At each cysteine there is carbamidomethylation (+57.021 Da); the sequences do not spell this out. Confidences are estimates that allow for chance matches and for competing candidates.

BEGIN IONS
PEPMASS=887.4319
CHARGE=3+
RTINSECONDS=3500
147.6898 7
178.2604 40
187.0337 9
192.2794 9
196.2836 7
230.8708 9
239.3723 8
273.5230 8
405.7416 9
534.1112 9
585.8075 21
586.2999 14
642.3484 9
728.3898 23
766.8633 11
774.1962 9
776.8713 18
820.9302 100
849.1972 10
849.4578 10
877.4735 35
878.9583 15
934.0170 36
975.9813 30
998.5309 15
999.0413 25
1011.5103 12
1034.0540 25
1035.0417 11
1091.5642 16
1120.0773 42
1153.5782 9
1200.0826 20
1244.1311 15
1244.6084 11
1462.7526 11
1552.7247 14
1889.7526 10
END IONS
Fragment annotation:
585.81,y(11)++
642.35,y(12)++ +L
728.39,y(14)++ +AT
820.93,y(16)++ +GQ
877.47,y(17)++ +L
934.02,y(18)++ +L
998.53,y(19)++ +E
1034.05,y(20)++ +A
1091.56,y(21)++ +D
1120.08,y(22)++ +G
1153.58,y(11)-NH3
999.04,y(19)++ M+1
Candidate peptides: {"SSSCGDAELLGQATLPVGSPSRPMSR": 0.90}
Calculated monoisotopic mass: 2659.2694 Da
Precursor mass error: +1.7 ppm
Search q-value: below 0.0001
Protein's organism: Mus musculus
Observed mass: 2659.274 Da

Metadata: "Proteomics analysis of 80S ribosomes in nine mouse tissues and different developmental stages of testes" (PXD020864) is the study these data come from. Sample source (organism): Mus musculus. The protease here was trypsin. Acquisition details: instrument Orbitrap Fusion Lumos, fragmentation HCD.